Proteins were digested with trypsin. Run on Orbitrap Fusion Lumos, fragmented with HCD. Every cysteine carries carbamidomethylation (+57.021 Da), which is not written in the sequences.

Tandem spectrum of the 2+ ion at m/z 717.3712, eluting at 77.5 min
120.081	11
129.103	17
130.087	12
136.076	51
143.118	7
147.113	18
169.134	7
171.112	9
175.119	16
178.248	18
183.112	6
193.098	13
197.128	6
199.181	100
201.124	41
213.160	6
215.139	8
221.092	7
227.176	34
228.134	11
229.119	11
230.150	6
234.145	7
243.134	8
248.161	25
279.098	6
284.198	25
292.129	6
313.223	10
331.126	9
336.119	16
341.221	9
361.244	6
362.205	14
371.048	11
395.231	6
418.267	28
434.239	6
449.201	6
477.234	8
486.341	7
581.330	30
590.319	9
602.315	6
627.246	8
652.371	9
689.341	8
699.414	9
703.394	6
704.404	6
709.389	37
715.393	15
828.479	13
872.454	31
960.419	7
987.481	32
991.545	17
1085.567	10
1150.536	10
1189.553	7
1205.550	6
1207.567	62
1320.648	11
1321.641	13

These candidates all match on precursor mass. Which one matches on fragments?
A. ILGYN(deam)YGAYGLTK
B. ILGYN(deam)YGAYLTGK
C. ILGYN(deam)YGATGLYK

Answer: A

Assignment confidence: firm, 99%
Peak annotations: 129.10: y1-H2O | 130.09: y1-NH3 | 136.08: imm(Y) | 143.12: internal-LG-CO | 147.11: y1 | 171.11: internal-LG | 193.10: internal-GY-CO | 197.13: internal-LT-H2O | 199.18: a2 | 215.14: internal-LT | 221.09: internal-GY | 227.18: b2 | 230.15: y2-H2O | 248.16: y2 | 279.10: internal-YN(deam) | 284.20: b3 | 292.13: internal-YGA | 336.12: internal-GYN(deam) | 361.24: y3 | 418.27: y4 | 449.20: internal-LGYN(deam) | 581.33: y5 | 652.37: y6 | 709.39: y7 | 872.45: y8 | 987.48: y9 | 1150.54: y10 | 1189.55: y11-H2O | 1207.57: y11 | 1320.65: y12 | 1321.64: y12 iso1